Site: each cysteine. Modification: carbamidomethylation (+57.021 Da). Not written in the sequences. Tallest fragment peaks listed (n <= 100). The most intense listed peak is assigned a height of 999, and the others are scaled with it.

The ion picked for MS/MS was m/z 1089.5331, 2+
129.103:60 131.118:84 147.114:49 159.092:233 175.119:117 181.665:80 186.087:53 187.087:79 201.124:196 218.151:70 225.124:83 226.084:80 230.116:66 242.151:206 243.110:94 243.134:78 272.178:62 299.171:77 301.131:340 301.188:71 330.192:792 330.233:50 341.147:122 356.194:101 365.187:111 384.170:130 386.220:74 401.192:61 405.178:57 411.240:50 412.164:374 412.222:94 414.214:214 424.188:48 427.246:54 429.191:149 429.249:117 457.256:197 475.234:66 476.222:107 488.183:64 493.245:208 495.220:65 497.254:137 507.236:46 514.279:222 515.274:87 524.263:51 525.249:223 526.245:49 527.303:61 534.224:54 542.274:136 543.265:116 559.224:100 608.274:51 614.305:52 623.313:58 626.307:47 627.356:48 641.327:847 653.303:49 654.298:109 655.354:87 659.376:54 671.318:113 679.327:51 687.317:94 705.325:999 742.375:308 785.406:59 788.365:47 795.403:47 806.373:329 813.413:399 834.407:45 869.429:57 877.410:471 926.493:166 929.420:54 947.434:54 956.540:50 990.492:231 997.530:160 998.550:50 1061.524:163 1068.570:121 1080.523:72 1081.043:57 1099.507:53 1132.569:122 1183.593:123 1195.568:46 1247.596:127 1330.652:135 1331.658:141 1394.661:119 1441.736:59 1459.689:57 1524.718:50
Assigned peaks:
147.114 → y1
218.151 → y2
365.187 → y3
493.245 → y4
608.274 → y5
705.325 → y6
806.373 → y7
877.410 → y8
990.492 → y9
1061.524 → y10
1132.569 → y11
1247.596 → y12
1394.661 → y13
242.151 → b2
299.171 → b3
356.194 → b4
542.274 → b5
655.354 → b6
129.103 → y1-H2O
201.124 → y2-NH3
301.188 → y3-CH4SO
429.249 → y4-CH4SO
475.234 → y4-H2O
476.222 → y4-NH3
641.327 → y6-CH4SO
687.317 → y6-H2O
742.375 → y7-CH4SO
788.365 → y7-H2O
813.413 → y8-CH4SO
926.493 → y9-CH4SO
997.530 → y10-CH4SO
1068.570 → y11-CH4SO
1183.593 → y12-CH4SO
225.124 → b2-NH3
524.263 → b5-H2O
525.249 → b5-NH3
514.279 → a5
1080.523 → prec-H2O++
243.110 → QGG internal
301.131 → GGW internal
341.147 → PDQ internal
405.178 → FDAA internal
414.214 → GGWL internal
429.191 → QGGW internal
488.183 → PDQM[Oxidation] internal
559.224 → PDQM[Oxidation]A internal
159.092 → imm W
Top hit: IQGGWLEFDAAIATPDQM[Oxidation]AK (confidence 99%)
PTMs: oxidation on M18; Calculated mass: 2177.0463 Da; Mass error: +2.5 ppm; Backbone bonds with an ion: 18 of 19; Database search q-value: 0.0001; From protein: Large ribosomal subunit protein uL1 (rplA, P9WHC7); Residues: 104-123; Protein's organism: Mycobacterium tuberculosis; Measured neutral mass: 2177.052 Da

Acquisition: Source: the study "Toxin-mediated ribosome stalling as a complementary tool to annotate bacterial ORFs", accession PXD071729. Sample origin: Mycobacterium tuberculosis H37Rv. The digest was prepared with trypsin. For these measurements the instrument was Orbitrap Eclipse.